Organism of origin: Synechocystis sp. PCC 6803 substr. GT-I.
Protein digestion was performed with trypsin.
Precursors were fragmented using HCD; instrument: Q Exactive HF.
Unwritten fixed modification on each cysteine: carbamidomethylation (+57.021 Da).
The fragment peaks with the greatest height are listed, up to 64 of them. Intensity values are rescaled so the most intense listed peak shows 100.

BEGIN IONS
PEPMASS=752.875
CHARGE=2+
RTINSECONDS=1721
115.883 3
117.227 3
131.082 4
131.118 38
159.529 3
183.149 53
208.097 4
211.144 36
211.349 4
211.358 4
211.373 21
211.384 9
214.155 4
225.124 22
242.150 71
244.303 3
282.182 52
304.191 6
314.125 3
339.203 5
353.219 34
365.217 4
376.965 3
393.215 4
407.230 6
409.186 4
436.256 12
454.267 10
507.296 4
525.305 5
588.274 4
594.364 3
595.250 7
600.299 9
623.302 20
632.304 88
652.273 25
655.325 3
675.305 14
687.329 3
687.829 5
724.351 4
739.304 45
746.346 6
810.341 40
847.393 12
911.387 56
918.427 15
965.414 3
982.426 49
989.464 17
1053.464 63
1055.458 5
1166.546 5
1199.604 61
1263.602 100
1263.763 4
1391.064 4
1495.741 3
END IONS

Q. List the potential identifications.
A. IQPLAATASGGEM[+15.9949]SR [almost certain, 99%]

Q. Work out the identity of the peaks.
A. 1263.602 y13, 632.304 y13^2, 242.150 b2, 1053.464 y11, 1199.604 y13-CH4SO, 911.387 y9, 183.149 int. PL-CO, 282.182 int. PLA, 982.426 y10, 739.304 y7, 810.341 y8, 211.144 int. PL, 353.219 int. PLAA, 652.273 y6, 225.124 b2-NH3, 623.302 y13-H2O^2, 989.464 y11-CH4SO, 918.427 y10-CH4SO, 675.305 y7-CH4SO, 847.393 y9-CH4SO, 454.267 int. PLAAT, 595.250 y5, 746.346 y8-CH4SO, 1166.546 y12, 525.305 int. PLAATA, 687.829 y14-H2O^2 13C, 339.203 b3, 588.274 y6-CH4SO, 214.155 a2, 409.186 y3, 687.329 y14-H2O^2, 594.364 b6

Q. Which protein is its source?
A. DNA repair protein RecN (recN, P74374), residues 430 to 444.

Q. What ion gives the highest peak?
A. Identity of m/z 1263.602: y13 - the last 13 residues (PLAATASGGEMSR), charge 1+.

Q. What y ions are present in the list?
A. y3, y5, y6, y7, y8, y9, y10, y11, y12 and y13.